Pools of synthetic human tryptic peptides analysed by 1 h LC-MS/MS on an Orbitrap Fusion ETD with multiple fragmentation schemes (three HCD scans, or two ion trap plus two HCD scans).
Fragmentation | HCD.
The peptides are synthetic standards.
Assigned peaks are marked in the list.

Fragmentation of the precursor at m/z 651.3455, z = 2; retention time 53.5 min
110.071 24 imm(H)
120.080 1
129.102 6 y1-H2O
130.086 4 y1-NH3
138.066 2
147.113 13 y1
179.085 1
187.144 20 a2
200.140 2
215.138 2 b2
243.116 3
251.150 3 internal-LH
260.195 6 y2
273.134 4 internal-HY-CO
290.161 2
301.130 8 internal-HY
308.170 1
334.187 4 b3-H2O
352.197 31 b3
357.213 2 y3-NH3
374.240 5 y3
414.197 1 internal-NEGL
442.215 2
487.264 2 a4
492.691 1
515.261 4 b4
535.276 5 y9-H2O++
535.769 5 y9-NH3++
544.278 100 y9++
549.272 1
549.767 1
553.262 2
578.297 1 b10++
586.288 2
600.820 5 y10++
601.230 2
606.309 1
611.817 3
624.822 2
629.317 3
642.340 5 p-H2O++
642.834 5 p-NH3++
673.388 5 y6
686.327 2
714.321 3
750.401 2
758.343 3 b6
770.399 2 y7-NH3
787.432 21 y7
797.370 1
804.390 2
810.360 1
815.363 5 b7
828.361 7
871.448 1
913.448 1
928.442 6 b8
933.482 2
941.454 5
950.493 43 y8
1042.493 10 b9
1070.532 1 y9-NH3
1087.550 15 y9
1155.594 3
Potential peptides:
* TLHYNEGLNIK, probability 99%
Mods: none; Precursor error: -0.8 ppm; Explained intensity: 86%; Cleavages seen: 10 of 10; Residues the ladder does not order: none